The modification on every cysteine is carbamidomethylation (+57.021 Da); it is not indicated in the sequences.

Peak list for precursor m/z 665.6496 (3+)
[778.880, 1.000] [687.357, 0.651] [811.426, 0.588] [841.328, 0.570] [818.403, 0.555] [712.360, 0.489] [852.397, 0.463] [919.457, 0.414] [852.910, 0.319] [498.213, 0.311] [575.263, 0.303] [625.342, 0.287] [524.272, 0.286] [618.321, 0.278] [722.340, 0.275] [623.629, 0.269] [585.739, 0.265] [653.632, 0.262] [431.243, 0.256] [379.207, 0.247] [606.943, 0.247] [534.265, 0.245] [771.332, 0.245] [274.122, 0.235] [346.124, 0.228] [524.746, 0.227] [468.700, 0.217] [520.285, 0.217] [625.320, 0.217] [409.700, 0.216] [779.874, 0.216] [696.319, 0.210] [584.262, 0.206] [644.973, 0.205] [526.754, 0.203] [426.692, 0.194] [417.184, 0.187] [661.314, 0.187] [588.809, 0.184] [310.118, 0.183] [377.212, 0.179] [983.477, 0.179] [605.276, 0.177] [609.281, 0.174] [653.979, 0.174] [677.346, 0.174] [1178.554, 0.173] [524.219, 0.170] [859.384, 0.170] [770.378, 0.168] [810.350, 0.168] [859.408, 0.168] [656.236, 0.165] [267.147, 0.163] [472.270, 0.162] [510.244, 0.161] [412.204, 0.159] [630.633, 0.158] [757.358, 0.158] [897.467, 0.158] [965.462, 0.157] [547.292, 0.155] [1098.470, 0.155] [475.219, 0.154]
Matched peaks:
472.270: y4
687.357: y6 +NT
818.403: y7 +M
409.700: y7 2+
919.457: y8 +T
1178.554: y10 +CV
722.340: y12 2+ +QH
778.880: y13 2+ +L
770.378: y13-NH3 2+
274.122: b3-H2O
534.265: b5-H2O
379.207: internal-LQH
498.213: internal-HCVT
Putative IDs:
1. GSFFLQHCVTMNTPVEK - highly likely, 90%
Elemental formula: C88H135N23O26S2
Calculated monoisotopic mass: 1993.9390 Da
Precursor error: -6.0 ppm
Intensity explained: 28%
Bonds covered: 7 of 16
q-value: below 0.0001
Protein: Leucine-rich PPR motif-containing protein, mitochondrial (LRPPRC, P42704)
Position in protein: 373-389
Measured neutral mass: 1993.927 Da
Cleavage: one end was not made by the enzyme
Residues whose order the peaks leave open: G1-F4, Q6-H7, C8-V9, N12-T13, P14-K17

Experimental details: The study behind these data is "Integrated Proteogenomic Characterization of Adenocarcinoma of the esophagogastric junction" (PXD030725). The specimen is from Homo sapiens. Conditions of this sample: material: esophagogastric junction tissue. The sample was digested using trypsin. Measurements were performed with autoflex as the instrument.